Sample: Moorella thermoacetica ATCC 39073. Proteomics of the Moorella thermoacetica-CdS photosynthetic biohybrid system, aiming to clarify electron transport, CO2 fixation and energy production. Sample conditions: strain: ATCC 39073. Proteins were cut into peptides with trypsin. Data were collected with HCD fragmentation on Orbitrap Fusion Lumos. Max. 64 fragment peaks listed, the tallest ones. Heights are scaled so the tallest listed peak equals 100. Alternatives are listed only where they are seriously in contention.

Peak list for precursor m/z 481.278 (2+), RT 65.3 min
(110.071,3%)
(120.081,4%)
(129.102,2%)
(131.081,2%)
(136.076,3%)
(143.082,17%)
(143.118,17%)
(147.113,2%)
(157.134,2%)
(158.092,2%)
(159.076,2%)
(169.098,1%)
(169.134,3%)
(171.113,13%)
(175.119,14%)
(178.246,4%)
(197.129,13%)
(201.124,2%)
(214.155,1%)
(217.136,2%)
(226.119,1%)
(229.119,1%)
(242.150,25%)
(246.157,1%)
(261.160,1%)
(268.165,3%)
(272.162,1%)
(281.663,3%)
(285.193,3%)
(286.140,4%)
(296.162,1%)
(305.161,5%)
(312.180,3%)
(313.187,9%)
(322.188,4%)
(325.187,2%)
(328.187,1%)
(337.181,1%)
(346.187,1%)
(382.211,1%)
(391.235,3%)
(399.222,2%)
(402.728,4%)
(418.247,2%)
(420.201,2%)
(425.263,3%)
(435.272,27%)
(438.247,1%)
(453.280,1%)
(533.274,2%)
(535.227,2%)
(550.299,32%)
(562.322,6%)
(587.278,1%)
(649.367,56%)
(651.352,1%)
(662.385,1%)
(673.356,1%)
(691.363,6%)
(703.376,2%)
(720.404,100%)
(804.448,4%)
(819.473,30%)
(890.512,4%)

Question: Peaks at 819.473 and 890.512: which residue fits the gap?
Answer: The distance between the peaks is 71.039, which fits the residue mass of alanine (A), 71.037.

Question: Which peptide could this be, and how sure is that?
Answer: AAVAVDLFR
Probability correct: 0.99

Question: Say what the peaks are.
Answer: 720.40 -> y6 | 649.37 -> y5 | 550.30 -> y4 | 819.47 -> y7 | 435.27 -> y3 | 242.15 -> b3 | 143.12 -> internal-AV-CO | 143.08 -> b2 | 175.12 -> y1 | 171.11 -> internal-AV | 313.19 -> b4 | 305.16 -> y2-NH3 | 322.19 -> y2 | 286.14 -> internal-AVD | 890.51 -> y8 | 120.08 -> Imm-F | 285.19 -> a4 | 399.22 -> internal-AVDL | 533.27 -> y4-NH3 | 201.12 -> internal-DL-CO | 418.25 -> y3-NH3 | 158.09 -> y1-NH3 | 703.38 -> y6-NH3 | 325.19 -> y5 2+ | 214.16 -> a3 | 328.19 -> internal-VDL | 229.12 -> internal-DL | 261.16 -> internal-LF

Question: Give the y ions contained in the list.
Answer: y1, y2, y3, y4, y5, y6, y7 and y8.

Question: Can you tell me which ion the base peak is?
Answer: Peak at m/z 720.404, assigned y6: the last 6 residues (AVDLFR), charge 1+.